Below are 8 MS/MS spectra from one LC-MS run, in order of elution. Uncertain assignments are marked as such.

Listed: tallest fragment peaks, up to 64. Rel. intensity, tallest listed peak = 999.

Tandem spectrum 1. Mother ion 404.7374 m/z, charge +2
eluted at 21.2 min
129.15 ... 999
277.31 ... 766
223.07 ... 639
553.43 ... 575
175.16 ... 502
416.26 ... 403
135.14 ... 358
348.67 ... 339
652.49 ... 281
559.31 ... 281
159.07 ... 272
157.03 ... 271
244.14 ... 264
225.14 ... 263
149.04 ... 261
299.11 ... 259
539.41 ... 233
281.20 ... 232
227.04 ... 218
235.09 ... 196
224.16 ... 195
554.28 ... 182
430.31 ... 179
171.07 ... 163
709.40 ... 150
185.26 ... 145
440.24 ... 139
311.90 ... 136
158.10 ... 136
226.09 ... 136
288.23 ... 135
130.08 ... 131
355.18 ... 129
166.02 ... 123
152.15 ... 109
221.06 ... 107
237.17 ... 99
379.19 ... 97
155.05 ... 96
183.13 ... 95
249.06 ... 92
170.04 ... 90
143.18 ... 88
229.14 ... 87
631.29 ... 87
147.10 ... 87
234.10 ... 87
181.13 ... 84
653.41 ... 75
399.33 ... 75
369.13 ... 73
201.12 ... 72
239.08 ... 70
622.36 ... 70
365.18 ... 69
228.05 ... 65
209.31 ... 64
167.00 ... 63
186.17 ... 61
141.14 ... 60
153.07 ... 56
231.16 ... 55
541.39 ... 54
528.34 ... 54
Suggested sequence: GALPTPPR - 0.40; or RALYASK - 0.10
The fragments do not clearly separate these candidates.
Annotated peaks (best match): 175.16 is y(1) +R | 369.13 is y(3) +PP | 129.15 is b(2) +GA | 440.24 is b(5) +LPT | 157.03 is y(1)-H2O

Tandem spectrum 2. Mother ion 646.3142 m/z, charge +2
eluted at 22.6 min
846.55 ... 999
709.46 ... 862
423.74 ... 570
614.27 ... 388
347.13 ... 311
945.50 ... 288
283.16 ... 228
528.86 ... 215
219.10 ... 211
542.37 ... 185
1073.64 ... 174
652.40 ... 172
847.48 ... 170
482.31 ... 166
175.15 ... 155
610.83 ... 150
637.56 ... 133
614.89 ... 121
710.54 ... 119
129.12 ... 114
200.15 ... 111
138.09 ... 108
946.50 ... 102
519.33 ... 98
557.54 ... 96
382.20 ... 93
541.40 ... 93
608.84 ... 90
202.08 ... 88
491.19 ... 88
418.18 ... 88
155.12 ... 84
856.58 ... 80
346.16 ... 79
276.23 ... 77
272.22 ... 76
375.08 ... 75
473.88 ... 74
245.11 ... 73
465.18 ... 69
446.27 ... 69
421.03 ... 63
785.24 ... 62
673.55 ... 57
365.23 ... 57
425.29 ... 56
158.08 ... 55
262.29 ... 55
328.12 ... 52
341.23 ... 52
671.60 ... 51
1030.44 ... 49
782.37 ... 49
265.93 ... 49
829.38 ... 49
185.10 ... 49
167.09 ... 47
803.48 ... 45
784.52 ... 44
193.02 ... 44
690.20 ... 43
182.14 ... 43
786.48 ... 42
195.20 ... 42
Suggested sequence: AM[Oxidation]QVHGGIGYSR - 0.99
Modified residues: oxidation on M2
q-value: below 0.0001
Protein's organism: Mycolicibacterium smegmatis
Order not fixed by the main ion series: G7-I8
Annotated peaks: 175.15 is y(1) +R | 262.29 is y(2) +S | 425.29 is y(3) +Y | 482.31 is y(4) +G | 652.40 is y(6) +GI | 709.46 is y(7) +G | 846.55 is y(8) +H | 423.74 is y(8)^2 | 945.50 is y(9) +V | 1073.64 is y(10) +Q | 610.83 is y(11)^2 +M[Oxidation] | 219.10 is b(2) +AM[Oxidation] | 347.13 is b(3) +Q | 446.27 is b(4) +V | 1030.44 is b(10) | 158.08 is y(1)-NH3 | 245.11 is y(2)-NH3 | 465.18 is y(4)-NH3 | 829.38 is y(8)-NH3 | 202.08 is b(2)-NH3 | 418.18 is a(4) | 637.56 is prec-H2O^2 | 710.54 is y(7) isotope | 847.48 is y(8) isotope | 946.50 is y(9) isotope

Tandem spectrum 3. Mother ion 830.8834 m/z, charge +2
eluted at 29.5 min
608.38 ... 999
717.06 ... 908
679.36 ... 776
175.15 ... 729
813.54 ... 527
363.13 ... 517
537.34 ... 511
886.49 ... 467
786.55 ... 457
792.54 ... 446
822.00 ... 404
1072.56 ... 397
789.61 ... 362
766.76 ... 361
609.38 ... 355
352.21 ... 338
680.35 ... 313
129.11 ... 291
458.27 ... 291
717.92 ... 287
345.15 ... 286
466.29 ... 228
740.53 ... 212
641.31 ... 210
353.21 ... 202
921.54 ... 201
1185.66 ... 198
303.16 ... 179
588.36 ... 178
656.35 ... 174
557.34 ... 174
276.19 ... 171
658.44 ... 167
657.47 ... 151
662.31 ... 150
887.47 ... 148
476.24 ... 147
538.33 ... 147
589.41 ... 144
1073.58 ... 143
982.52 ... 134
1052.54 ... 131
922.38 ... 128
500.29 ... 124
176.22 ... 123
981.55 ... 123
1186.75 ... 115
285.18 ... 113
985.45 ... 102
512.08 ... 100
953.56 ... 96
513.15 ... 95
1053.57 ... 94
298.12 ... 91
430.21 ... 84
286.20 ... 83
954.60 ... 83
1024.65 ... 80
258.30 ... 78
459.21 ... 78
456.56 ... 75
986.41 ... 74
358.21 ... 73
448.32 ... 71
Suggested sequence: C[Carbamidomethyl]DSIISVGGGSSHDAAK - 0.90
Modified residues: carbamidomethylation on C1
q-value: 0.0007
Protein's organism: Mycolicibacterium smegmatis
Order not fixed by the main ion series: C1-D2, G8-K17
Annotated peaks: 886.49 is y(10) | 985.45 is y(11) +V | 1072.56 is y(12) +S | 1185.66 is y(13) +I | 276.19 is b(2) +C[Carbamidomethyl]D | 363.13 is b(3) +S | 476.24 is b(4) +I | 129.11 is y(1)-H2O | 258.30 is b(2)-H2O | 345.15 is b(3)-H2O | 458.27 is b(4)-H2O | 658.44 is b(6)-H2O | 448.32 is a(4) | 822.00 is prec-H2O^2 | 459.21 is b(4)-H2O isotope | 887.47 is y(10) isotope | 986.41 is y(11) isotope | 1073.58 is y(12) isotope | 1186.75 is y(13) isotope

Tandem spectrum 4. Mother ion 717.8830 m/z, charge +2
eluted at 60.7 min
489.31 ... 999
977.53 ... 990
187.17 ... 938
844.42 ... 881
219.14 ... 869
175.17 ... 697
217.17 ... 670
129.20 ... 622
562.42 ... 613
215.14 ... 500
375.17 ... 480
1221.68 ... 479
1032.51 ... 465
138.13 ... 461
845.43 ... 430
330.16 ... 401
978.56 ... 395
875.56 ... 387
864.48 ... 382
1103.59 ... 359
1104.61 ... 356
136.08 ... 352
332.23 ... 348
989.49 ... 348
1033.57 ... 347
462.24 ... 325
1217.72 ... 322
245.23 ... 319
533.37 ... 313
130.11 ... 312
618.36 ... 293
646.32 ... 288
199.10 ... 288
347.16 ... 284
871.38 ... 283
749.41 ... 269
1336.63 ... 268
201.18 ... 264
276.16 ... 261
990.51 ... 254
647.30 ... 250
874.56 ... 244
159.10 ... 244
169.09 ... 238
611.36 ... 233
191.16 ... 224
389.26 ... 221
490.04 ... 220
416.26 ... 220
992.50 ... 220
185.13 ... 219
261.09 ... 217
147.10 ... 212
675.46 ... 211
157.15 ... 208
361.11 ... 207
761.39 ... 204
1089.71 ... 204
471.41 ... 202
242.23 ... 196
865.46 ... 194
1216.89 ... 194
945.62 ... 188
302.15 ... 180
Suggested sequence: FAIASTPESLAATR - 0.99
Modified residues: none
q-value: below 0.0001
Order not fixed by the main ion series: F1-A2, P7-E8, S9-A11
Annotated peaks: 175.17 is y(1) +R | 276.16 is y(2) +T | 347.16 is y(3) +A | 618.36 is y(6) +SLA | 844.42 is y(8) +PE | 945.62 is y(9) +T | 1032.51 is y(10) +S | 1103.59 is y(11) +A | 219.14 is b(2) +FA | 332.23 is b(3) +I | 157.15 is y(1)-H2O | 201.18 is b(2)-H2O | 191.16 is a(2) | 845.43 is y(8) isotope | 1033.57 is y(10) isotope

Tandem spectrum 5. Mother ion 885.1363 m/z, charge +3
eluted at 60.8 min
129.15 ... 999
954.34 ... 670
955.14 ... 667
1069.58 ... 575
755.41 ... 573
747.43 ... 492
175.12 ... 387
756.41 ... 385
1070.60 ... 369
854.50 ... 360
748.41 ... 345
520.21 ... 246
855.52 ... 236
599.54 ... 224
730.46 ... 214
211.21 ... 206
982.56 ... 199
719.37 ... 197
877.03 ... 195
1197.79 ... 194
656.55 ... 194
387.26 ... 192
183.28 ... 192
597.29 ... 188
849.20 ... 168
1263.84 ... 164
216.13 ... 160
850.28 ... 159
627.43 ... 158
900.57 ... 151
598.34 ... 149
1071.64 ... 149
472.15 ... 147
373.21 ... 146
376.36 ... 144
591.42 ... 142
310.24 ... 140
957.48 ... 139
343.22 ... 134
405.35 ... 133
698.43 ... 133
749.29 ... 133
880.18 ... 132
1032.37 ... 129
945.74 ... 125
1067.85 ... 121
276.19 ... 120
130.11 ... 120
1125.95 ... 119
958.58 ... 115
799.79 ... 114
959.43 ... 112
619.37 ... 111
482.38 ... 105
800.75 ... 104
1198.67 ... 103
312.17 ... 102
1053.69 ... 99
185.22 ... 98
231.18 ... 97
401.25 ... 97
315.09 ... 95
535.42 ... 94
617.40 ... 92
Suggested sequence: KFEDAGVPIVGDDIKSQVGATITHR - 0.99
Modified residues: none
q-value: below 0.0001
Protein's organism: Mycolicibacterium smegmatis
Order not fixed by the main ion series: K1-F2, G6-V7, P8-I9, V10-I14, T21-T23
Annotated peaks: 175.12 is y(1) +R | 312.17 is y(2) +H | 627.43 is y(5) +TIT | 698.43 is y(6) +A | 755.41 is y(7) +G | 854.50 is y(8) +V | 982.56 is y(9) +Q | 1069.58 is y(10) +S | 535.42 is y(10)^2 | 1197.79 is y(11) +K | 599.54 is y(11)^2 | 849.20 is y(16)^2 | 954.34 is y(18)^2 +PI | 1032.37 is y(20)^2 +GV | 1067.85 is y(21)^2 +A | 276.19 is b(2) +KF | 405.35 is b(3) +E | 520.21 is b(4) +D | 591.42 is b(5) +A | 747.43 is b(7) +GV | 957.48 is b(9) +PI | 900.57 is b(17)^2 | 387.26 is b(3)-H2O | 719.37 is a(7) | 855.52 is y(8) isotope | 1070.60 is y(10) isotope | 1198.67 is y(11) isotope

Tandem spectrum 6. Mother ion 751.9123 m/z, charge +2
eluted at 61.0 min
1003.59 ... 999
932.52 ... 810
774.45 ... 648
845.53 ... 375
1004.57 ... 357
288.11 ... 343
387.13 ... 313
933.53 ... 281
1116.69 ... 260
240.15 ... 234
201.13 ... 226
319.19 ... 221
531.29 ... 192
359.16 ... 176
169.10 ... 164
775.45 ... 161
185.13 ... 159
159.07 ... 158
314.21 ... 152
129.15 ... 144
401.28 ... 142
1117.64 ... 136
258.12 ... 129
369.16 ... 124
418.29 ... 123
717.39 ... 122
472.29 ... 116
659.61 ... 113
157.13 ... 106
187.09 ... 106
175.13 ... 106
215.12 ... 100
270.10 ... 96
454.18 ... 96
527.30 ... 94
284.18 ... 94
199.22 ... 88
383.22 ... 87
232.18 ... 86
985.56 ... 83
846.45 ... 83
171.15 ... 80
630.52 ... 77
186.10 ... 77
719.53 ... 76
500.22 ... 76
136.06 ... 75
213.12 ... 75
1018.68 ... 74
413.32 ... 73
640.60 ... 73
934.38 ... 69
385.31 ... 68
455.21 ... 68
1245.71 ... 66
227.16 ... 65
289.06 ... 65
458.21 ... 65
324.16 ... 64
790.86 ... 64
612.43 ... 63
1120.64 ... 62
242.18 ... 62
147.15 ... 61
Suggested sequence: VSAEIASAGSVLVSGR - 0.99
Modified residues: none
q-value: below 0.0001
Protein's organism: Mycolicibacterium smegmatis
Order not fixed by the main ion series: V1-S2
Annotated peaks: 175.13 is y(1) +R | 232.18 is y(2) +G | 319.19 is y(3) +S | 418.29 is y(4) +V | 531.29 is y(5) +L | 630.52 is y(6) +V | 717.39 is y(7) +S | 774.45 is y(8) +G | 845.53 is y(9) +A | 932.52 is y(10) +S | 1003.59 is y(11) +A | 1116.69 is y(12) +I | 1245.71 is y(13) +E | 187.09 is b(2) +VS | 258.12 is b(3) +A | 387.13 is b(4) +E | 500.22 is b(5) +I | 157.13 is y(1)-H2O | 215.12 is y(2)-NH3 | 401.28 is y(4)-NH3 | 612.43 is y(6)-H2O | 985.56 is y(11)-H2O | 169.10 is b(2)-H2O | 240.15 is b(3)-H2O | 369.16 is b(4)-H2O | 159.07 is a(2) | 359.16 is a(4) | 472.29 is a(5) | 775.45 is y(8) isotope | 846.45 is y(9) isotope | 933.53 is y(10) isotope | 1004.57 is y(11) isotope | 1117.64 is y(12) isotope

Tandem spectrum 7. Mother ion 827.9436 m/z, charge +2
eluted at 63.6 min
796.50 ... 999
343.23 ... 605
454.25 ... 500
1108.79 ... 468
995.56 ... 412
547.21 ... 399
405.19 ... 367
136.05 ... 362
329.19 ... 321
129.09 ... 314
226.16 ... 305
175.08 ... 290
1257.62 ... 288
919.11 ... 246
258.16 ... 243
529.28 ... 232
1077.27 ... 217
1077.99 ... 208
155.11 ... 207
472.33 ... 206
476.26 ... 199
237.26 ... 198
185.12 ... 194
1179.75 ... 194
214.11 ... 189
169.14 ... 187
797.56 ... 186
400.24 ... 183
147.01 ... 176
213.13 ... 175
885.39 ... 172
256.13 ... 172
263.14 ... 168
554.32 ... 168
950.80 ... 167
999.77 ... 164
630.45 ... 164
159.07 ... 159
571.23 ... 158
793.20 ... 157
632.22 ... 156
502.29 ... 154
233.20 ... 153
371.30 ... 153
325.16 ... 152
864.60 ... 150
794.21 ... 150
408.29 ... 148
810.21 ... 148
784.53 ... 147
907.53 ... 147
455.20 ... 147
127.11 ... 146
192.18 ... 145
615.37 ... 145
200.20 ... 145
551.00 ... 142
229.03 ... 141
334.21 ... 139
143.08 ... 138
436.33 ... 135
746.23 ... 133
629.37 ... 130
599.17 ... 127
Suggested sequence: AAFDAAIAQPGAVEPVK - 0.99
Modified residues: none
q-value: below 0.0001
Protein's organism: Mycolicibacterium smegmatis
Order not fixed by the main ion series: F3-D4, A8-Q9, P10-V13, P15-V16
Annotated peaks: 147.01 is y(1) +K | 343.23 is y(3) +PV | 472.33 is y(4) +E | 796.50 is y(8) | 995.56 is y(10) +AQ | 1108.79 is y(11) +I | 1179.75 is y(12) +A | 143.08 is b(2) +AA | 405.19 is b(4) +FD | 476.26 is b(5) +A | 547.21 is b(6) +A | 129.09 is y(1)-H2O | 554.32 is y(5)-NH3 | 907.53 is y(9)-NH3 | 529.28 is b(6)-H2O | 454.25 is y(4)-H2O or y(9)-H2O^2 | 797.56 is y(8) isotope

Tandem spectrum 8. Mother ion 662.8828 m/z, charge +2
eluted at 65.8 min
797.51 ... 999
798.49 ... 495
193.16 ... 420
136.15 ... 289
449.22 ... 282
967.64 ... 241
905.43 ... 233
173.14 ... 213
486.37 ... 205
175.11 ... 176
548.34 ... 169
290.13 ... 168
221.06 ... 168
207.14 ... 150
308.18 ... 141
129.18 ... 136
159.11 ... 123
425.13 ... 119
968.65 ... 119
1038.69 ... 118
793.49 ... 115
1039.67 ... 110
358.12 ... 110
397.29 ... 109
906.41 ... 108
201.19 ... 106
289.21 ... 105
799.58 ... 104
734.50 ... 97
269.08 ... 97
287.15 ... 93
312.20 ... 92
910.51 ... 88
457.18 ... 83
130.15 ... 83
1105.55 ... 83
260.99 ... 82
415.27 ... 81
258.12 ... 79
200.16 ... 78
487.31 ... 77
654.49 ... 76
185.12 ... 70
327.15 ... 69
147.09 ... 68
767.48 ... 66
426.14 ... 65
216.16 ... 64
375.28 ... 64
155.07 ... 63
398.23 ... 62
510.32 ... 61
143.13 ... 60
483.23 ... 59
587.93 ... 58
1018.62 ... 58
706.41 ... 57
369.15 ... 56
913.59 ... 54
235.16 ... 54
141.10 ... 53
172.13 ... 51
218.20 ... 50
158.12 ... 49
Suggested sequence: ASQAGIPVDIVVR - 0.99
Modified residues: none
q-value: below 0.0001
Protein's organism: Mycolicibacterium smegmatis
Order not fixed by the main ion series: A1-S2, P7-D9, I10-V12
Annotated peaks: 175.11 is y(1) +R | 486.37 is y(4) +IVV | 797.51 is y(7) +PVD | 910.51 is y(8) +I | 967.64 is y(9) +G | 1038.69 is y(10) +A | 159.11 is b(2) +AS | 287.15 is b(3) +Q | 358.12 is b(4) +A | 415.27 is b(5) +G | 158.12 is y(1)-NH3 | 141.10 is b(2)-H2O | 269.08 is b(3)-H2O | 397.29 is b(5)-H2O | 510.32 is b(6)-H2O | 706.41 is b(8)-H2O | 487.31 is y(4) isotope | 798.49 is y(7) isotope | 968.65 is y(9) isotope

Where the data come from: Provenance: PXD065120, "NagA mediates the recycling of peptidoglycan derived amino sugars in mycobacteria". Species sampled: Mycolicibacterium smegmatis. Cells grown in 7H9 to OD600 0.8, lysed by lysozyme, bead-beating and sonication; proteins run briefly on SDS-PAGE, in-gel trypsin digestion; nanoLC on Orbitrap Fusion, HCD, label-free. Experimental condition: material: whole cells; medium: Middlebrook 7H9; time: mid-exponential phase (OD600 0.8); genotype: wild type. Protein digestion was performed with trypsin. Acquisition instrument: Orbitrap Fusion. The fragment scans are low resolution (about ±0.5 m/z).